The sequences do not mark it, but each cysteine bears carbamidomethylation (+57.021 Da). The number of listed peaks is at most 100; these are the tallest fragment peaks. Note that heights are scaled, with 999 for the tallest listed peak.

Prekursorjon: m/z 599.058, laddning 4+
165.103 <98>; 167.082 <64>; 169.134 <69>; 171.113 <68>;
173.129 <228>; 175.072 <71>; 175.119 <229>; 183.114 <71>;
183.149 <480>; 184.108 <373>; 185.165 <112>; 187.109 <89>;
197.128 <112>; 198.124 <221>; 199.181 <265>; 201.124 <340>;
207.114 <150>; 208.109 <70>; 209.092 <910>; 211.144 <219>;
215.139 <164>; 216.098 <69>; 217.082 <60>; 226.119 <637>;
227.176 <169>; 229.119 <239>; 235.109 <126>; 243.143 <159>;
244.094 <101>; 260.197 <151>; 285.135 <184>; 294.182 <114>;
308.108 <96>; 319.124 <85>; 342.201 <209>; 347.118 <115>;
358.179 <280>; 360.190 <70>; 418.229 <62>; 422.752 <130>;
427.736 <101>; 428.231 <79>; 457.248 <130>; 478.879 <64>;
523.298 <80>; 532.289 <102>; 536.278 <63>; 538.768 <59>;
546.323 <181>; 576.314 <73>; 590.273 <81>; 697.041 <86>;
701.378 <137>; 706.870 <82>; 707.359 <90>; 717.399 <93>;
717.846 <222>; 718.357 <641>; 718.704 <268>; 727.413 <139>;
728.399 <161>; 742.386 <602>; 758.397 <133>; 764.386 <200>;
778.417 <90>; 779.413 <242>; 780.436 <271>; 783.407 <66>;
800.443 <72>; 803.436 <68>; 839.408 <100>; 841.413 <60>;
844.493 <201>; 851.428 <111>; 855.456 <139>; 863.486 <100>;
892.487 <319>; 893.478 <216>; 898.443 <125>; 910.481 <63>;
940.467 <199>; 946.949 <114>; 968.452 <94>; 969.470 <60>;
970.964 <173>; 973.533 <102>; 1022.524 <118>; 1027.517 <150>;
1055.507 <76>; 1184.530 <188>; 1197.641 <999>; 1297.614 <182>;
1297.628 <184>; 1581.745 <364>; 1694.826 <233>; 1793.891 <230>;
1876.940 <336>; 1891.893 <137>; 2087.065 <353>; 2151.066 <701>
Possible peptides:
#1 NKPLM(ox)VIFHLEDCPHSQALK (confidence 0.99)
Modified residues: oxidation on M5
Formula: C106H169N29O30S2
Calculated mass: 2392.2032 Da
Share of listed intensity explained: 30%
Precursor neutral mass: 2392.203 Da
Assignments:
mz,ion
226.119,b2-NH3
243.143,b2
260.197,y2
342.201,y6^2
358.179,internal-PLM(ox)
457.248,internal-PLM(ox)V
546.323,y5
717.399,internal-PLM(ox)VIF
717.846,y12^2
780.436,y7
839.408,y14-NH3^2
940.467,y8
970.964,y16^2
1027.517,y17^2
1055.507,y9
1184.530,y10
1297.614,y11
1581.745,y13
1694.826,y14
1793.891,y15
1876.940,y16-CH4SO
2087.065,y18-CH4SO
2151.066,y18

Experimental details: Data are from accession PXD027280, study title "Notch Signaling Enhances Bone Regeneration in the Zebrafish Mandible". Taxonomy: Danio rerio. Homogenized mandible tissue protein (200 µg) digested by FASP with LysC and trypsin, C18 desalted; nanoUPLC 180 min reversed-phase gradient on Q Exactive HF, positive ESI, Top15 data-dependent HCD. Experimental condition: material: regenerating mandible tissue. Proteolytic enzyme: trypsin. Spectrometer: Q Exactive HF. Charge deconvolution was applied to those fragments whose charge was readable.